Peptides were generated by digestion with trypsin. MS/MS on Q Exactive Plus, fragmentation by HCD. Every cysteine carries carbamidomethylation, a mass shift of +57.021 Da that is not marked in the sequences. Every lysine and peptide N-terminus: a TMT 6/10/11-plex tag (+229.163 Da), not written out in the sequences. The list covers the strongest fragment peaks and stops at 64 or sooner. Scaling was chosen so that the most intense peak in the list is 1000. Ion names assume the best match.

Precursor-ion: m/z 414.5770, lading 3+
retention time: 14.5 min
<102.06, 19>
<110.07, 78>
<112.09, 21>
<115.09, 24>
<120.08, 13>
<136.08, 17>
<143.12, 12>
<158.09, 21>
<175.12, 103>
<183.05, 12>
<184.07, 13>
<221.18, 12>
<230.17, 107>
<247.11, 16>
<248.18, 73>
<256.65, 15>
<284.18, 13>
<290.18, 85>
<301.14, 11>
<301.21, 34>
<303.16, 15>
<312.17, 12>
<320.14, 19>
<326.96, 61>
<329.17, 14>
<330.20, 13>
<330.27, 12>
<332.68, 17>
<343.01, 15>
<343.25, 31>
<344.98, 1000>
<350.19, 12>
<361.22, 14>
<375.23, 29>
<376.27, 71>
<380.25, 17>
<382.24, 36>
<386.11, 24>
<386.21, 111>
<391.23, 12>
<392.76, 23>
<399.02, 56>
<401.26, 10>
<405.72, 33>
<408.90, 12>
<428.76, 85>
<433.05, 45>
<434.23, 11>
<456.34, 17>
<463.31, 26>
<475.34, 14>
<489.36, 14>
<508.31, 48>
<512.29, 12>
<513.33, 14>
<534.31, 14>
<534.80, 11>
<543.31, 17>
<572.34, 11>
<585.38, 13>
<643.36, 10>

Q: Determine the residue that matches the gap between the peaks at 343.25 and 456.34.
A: A difference of 113.09 is observed; it matches leucine or isoleucine (L/I), residue mass 113.08.

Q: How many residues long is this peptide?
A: It has 8 residues.

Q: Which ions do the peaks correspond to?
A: 175.12 [y1 +R]; 386.21 [y3 +PN]; 329.17 [y5++ +RD]; 343.25 [b1 +L]; 456.34 [b2 +I]; 585.38 [b3 +E]; 428.76 [b5++ +RD]; 534.31 [b7++ +PN]; 158.09 [y1-NH3]; 408.90 [precursor-NH3+++]; 102.06 [Imm-E]; 112.09 [Imm-R-NH3]; 230.17 [whole tag]

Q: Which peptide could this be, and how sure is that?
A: LIERDPNR [near certain, 98%]

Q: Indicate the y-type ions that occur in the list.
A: y1, y3 and y5.

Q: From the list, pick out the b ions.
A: b1, b2, b3, b5 and b7.

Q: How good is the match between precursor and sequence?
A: m/z calculated: 414.5770. Resulting error: +0.1 ppm.

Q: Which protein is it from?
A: SWIM-type domain-containing protein (E8L03_17880, A0ABX6NM20), residues 398 to 405 (other genes whose proteins hold it: 1).